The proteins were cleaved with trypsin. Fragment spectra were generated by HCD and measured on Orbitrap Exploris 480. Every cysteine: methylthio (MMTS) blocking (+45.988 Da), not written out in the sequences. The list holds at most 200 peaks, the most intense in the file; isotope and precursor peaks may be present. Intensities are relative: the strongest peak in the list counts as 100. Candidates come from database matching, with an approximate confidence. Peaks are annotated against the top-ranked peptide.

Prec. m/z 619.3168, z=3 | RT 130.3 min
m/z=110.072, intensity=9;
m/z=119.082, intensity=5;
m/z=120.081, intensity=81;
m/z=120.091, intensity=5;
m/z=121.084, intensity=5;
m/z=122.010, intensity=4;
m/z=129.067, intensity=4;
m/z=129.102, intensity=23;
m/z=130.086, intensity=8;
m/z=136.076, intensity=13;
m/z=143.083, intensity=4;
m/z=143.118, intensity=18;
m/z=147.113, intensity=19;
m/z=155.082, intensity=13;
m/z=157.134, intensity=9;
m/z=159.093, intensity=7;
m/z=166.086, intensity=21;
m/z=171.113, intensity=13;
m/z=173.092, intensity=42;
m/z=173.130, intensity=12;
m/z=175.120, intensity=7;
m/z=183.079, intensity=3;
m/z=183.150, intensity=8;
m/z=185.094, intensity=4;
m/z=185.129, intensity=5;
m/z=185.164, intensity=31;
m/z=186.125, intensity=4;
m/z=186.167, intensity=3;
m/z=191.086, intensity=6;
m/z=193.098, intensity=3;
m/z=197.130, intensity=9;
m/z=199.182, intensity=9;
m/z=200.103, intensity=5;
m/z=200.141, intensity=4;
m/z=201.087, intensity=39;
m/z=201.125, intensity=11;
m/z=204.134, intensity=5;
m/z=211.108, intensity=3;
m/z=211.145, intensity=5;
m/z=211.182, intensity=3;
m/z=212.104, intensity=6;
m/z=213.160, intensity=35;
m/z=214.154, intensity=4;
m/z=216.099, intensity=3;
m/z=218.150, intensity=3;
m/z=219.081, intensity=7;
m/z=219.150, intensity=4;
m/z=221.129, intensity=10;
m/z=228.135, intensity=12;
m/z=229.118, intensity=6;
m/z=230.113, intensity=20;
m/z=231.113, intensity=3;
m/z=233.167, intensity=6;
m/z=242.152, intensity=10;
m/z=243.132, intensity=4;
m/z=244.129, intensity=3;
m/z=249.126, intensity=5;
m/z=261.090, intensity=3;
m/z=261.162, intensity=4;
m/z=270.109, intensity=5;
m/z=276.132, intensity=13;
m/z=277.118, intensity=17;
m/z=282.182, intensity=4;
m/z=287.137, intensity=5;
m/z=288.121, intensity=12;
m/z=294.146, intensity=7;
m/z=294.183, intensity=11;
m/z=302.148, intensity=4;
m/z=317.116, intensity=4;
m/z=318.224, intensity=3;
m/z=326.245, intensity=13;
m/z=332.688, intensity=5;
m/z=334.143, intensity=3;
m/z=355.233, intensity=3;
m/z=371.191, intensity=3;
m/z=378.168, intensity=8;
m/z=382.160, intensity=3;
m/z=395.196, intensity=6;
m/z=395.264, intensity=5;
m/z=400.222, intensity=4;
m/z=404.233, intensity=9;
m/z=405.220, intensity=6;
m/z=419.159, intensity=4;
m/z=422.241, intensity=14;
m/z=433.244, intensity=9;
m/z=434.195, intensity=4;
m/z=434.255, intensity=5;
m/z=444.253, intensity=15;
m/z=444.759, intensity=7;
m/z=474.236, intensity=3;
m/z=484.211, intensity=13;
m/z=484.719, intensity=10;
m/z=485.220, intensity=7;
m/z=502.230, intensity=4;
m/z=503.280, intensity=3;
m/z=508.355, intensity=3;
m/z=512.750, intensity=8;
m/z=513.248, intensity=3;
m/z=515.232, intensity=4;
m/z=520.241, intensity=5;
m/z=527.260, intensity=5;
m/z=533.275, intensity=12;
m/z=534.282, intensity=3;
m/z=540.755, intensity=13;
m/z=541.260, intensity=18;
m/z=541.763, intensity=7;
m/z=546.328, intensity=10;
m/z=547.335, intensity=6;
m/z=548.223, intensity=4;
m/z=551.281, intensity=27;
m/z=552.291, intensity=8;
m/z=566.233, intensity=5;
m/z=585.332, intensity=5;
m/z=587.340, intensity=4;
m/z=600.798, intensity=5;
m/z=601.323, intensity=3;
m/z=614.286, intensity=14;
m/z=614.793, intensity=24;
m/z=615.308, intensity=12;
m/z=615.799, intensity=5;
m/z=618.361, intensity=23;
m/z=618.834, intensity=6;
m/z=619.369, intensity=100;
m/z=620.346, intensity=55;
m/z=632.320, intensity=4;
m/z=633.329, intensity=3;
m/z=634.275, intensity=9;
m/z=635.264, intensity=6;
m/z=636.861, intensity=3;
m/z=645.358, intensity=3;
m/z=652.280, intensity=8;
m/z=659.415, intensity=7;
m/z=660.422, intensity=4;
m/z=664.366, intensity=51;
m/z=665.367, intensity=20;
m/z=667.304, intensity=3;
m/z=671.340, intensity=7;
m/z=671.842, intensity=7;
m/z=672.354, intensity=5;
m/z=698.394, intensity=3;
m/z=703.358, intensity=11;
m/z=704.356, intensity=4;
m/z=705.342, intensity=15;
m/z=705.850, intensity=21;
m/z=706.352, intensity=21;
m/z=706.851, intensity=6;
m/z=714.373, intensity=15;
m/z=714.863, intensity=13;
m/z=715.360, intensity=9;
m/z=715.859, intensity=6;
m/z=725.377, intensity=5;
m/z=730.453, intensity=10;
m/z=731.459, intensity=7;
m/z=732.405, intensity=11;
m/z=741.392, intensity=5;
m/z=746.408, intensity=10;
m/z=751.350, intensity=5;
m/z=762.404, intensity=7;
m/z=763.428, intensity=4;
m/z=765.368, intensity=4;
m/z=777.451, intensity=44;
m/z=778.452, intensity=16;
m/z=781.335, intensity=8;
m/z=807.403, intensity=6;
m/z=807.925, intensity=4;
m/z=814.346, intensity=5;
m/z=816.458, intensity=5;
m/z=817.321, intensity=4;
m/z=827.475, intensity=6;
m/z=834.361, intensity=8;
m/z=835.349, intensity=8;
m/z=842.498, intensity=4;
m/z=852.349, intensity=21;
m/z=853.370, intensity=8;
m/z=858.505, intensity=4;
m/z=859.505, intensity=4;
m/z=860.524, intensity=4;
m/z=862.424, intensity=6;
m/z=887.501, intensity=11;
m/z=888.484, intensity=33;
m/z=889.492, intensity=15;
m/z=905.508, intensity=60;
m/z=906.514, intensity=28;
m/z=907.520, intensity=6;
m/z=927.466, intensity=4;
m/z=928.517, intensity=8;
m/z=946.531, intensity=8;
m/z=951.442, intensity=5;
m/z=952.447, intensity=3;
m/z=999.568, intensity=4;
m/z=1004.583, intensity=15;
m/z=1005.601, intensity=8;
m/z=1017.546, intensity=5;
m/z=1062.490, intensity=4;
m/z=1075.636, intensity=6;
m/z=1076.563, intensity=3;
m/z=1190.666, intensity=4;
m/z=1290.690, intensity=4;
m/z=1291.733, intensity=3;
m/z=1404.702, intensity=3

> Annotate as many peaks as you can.
147.113 y1, 294.183 y2, 422.241 y3, 551.281 y4, 664.366 y5, 332.688 y5++, 777.451 y6, 905.508 y7, 1004.583 y8, 1075.636 y9, 1290.690 y11, 201.087 b2, 288.121 b3, 419.159 b4, 566.233 b5, 852.349 b8, 951.442 b9, 129.102 y1-H2O, 130.086 y1-NH3, 404.233 y3-H2O, 405.220 y3-NH3, 533.275 y4-H2O, 887.501 y7-H2O, 888.484 y7-NH3, 444.253 y7-H2O++, 636.861 y11-H2O++, 183.079 b2-H2O, 270.109 b3-H2O, 548.223 b5-H2O, 834.361 b8-H2O, 173.092 a2, 287.137 int. TNA, 355.233 int. QIL, 371.191 int. LEQ, 120.081 imm(F), 121.084 imm(F) iso1, 534.282 y4-H2O iso1, 665.367 y5 iso1, 778.452 y6 iso1, 889.492 y7-NH3 iso1, 906.514 y7 iso1, 907.520 y7 iso2, 952.447 b9 iso1

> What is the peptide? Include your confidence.
  AESMFTNAVQILEQFK, high, 99%

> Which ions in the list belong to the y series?
y1, y2, y3, y4, y5, y6, y7, y8, y9 and y11.